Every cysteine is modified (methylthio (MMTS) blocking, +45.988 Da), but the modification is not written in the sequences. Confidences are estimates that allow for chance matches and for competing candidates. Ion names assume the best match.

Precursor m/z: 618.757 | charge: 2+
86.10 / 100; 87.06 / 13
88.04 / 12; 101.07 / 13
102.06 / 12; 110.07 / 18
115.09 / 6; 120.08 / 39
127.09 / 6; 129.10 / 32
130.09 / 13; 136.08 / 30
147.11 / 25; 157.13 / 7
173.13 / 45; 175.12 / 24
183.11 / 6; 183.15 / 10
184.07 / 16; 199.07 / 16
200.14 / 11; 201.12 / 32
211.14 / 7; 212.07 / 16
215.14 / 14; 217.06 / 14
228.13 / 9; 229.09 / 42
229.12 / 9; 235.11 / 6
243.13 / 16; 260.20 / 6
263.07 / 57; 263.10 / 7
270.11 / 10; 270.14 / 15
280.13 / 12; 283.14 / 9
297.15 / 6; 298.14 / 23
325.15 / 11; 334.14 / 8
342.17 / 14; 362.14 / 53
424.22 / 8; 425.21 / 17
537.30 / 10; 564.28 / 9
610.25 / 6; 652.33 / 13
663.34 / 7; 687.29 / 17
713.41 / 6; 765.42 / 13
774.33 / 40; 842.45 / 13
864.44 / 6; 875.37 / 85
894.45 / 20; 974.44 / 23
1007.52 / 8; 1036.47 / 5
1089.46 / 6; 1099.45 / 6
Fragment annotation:
y1 +R: 175.12
y3 +SY: 425.21
y5 +CI: 687.29
y6 +S: 774.33
y7 +T: 875.37
y8 +V: 974.44
b2 +M(ox)D: 263.07
b3 +V: 362.14
b2-CH4SO: 199.07
b3-CH4SO: 298.14
a3: 334.14
imm. L/I: 86.10
imm. D: 88.04
imm. Y: 136.08
ID: M(ox)DVTSCISYR
Match probability: 99%
Modified residues: oxidation on M1; Chemical formula: C49H81N13O18S3; Intensity explained: 43%; Neutral mass: 1235.499 Da

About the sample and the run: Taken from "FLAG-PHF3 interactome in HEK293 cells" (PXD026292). Material from Homo sapiens was analysed. Sample details: strain: HEK293T; material: cells (anti-FLAG immunoprecipitate); time: 48 h after transfection. The peptides come from proteins digested with trypsin. MS instrument: Q Exactive | fragmentation: HCD.